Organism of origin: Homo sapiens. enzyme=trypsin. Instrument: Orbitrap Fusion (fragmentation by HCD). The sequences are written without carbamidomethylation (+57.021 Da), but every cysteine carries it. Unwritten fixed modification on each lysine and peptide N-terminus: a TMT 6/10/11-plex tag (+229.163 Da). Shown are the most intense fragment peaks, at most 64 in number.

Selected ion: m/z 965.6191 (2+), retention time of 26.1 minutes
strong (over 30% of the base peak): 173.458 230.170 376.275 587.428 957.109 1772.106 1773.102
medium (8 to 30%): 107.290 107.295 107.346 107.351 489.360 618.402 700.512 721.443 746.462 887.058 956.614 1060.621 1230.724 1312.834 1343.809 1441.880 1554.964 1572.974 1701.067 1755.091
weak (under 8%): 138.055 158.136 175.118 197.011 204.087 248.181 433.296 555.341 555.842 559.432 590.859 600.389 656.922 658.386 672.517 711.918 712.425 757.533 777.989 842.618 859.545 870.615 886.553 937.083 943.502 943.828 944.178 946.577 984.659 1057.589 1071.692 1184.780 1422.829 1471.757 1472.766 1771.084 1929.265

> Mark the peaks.
* 230.17 = tag ion
* 376.28 = y1
* 489.36 = y2
* 559.43 = a1
* 587.43 = b1
* 600.39 = y3-18
* 618.40 = y3
* 656.92 = b8^2
* 672.52 = a2
* 700.51 = b2
* 721.44 = b9^2
* 746.46 = y4
* 757.53 = b3
* 777.99 = b10^2
* 842.62 = a4
* 859.55 = y5
* 870.62 = b4
* 946.58 = y6
* 956.61 = precursor-18^2
* 957.11 = precursor-17^2
* 984.66 = b5
* 1060.62 = y7
* 1071.69 = b6
* 1184.78 = b7
* 1230.72 = y9
* 1312.83 = b8
* 1343.81 = y10
* 1441.88 = b9
* 1554.96 = b10

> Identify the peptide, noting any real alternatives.
1. KLGINSLQELK	0.99

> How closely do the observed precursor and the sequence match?
The deviation from the calculated m/z of 965.6188 is +0.3 ppm.